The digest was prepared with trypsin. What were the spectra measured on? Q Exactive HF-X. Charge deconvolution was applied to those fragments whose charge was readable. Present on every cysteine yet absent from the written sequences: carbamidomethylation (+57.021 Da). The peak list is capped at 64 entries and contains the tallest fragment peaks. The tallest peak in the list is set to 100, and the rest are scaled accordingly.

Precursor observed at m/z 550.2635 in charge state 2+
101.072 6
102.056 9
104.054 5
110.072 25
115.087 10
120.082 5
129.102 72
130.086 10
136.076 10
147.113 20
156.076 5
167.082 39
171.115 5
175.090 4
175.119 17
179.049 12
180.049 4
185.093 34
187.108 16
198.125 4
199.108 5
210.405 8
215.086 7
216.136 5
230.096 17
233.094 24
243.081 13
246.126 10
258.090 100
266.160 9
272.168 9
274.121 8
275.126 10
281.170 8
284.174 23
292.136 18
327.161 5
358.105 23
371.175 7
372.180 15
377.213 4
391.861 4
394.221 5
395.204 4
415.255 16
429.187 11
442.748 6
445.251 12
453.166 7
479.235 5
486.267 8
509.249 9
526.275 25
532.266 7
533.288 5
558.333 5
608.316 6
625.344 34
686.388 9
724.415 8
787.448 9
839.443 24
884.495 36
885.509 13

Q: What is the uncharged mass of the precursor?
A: 1098.512 Da [(m/z − 1.00728) × 2].

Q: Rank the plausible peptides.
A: EMDVVNQHK
Probability correct: 0.99

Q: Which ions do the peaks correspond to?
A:
* 147.113 = y1
* 284.174 = y2
* 526.275 = y4
* 625.344 = y5
* 724.415 = y6
* 839.443 = y7
* 129.102 = y1-H2O
* 130.086 = y1-NH3
* 394.221 = y3-H2O
* 395.204 = y3-NH3
* 509.249 = y4-NH3
* 608.316 = y5-NH3
* 243.081 = b2-H2O
* 358.105 = b3-H2O
* 102.056 = a1
* 233.094 = a2
* 101.072 = imm. Q
* 104.054 = imm. M
* 110.072 = imm. H